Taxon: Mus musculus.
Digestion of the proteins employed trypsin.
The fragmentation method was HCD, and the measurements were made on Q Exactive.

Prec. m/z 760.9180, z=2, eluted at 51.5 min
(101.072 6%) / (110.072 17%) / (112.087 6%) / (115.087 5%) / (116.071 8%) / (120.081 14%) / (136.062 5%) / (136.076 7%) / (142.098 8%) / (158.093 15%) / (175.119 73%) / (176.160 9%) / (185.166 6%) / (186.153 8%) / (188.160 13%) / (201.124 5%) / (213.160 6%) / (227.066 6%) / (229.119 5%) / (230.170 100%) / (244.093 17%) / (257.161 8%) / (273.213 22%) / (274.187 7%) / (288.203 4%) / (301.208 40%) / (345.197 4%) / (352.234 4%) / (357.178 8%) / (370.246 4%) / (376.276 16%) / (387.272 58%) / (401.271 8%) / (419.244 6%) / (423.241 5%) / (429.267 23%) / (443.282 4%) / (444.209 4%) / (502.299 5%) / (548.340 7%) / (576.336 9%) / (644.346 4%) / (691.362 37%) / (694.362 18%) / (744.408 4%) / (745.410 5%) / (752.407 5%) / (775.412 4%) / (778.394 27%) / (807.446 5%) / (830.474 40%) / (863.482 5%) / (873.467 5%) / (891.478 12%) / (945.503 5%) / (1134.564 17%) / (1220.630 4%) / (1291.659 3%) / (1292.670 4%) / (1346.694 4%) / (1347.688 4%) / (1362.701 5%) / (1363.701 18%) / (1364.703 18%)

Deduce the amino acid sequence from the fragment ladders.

From precursor m/z 760.9180 and charge 2+, the neutral mass comes to 1519.821 Da.

From a start of water plus a proton (19.018), the y ions read from the C-terminal end:
y1 175.119: +156.101 = R
y2 274.187: +99.068 = V
y3 387.272: +113.085 = L/I
y4 502.299: +115.027 = D
y(n) 830.474: +328.175 = a gap of unknown composition
y(n) 945.503: +115.029 = D
y(n) 1220.630: +275.127 = possibly F + Q (order not shown)
Gap between the last y ion and the whole peptide (MH+): 300.20 = A with the terminal +229.16

b series, reading in from the N-terminus, initial value a proton (1.007):
b1 301.208: +300.201 = A with the terminal +229.16
b2 429.267: +128.059 = Q
b3 576.336: +147.069 = F
b4 691.362: +115.026 = D
b5 778.394: +87.032 = S
b6 891.478: +113.084 = L/I
b8 1134.564: +243.086 = possibly D + Q, or E + N, or G + W (order not shown)
Step from the final b ion to the whole peptide (MH+ - H2O): 368.25 = a gap of unknown composition

The complement of y 502.299 lies 128.06 from b 891.478: Q

(+229.16)-AQFDSIQDLVR matches; calculated mass 1519.820 Da. The steps do not tell L from I, so the letters chosen there are not shown by the ladders.

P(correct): 99%
Peak assignments:
101.072  Q immonium
112.087  R-17 immonium
120.081  F immonium
158.093  y1-17
175.119  y1
185.166  int(LV-28)
201.124  int(SI)
213.160  int(LV)
229.119  int(DL)
230.170  intact tag
244.093  int(QD)
257.161  y2-17
273.213  a1
274.187  y2
301.208  b1
357.178  int(IQD)
370.246  y3-17
387.272  y3
401.271  a2
429.267  b2
444.209  int(DSIQ)
502.299  y4
548.340  a3
576.336  b3
691.362  b4
752.407  p-17^2
778.394  b5
830.474  y7
863.482  a6
873.467  b6-18
891.478  b6
945.503  y8
1134.564  b8
1220.630  y10